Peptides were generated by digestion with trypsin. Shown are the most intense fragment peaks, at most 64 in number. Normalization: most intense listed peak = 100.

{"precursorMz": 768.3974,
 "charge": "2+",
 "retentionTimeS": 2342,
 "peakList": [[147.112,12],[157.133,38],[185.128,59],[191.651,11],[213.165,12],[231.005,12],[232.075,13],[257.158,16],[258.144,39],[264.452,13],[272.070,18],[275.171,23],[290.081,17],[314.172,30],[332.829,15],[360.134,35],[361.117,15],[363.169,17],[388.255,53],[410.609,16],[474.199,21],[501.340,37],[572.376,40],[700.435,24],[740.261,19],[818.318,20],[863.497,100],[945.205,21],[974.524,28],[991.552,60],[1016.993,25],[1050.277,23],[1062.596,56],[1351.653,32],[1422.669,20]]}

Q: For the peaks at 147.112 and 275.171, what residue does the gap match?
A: The distance between the peaks is 128.059, which fits the residue mass of glutamine (Q), 128.059.

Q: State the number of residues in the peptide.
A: It has 13 residues.

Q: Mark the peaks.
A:
147.112  y1+
275.171  y2+
388.255  y3+
501.340  y4+
572.376  y5+
700.435  y6+
863.497  y7+
991.552  y8+
1062.596  y9+
1351.653  y11+
185.128  b2+
314.172  b3+
474.199  b4+
257.158  y2-H2O+
258.144  y2-NH3+
974.524  y8-NH3+
157.133  a2+
232.075  int(C[+57.0215]A)
272.070  int(EC[+57.0215]-H2O)
290.081  int(EC[+57.0215])
360.134  int(C[+57.0215]AQ)
361.117  int(AEC[+57.0215])

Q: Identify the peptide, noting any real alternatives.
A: LAEC[+57.0215]AQYQALLQK - 0.99

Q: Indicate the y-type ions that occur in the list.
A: y1, y2, y3, y4, y5, y6, y7, y8, y9 and y11.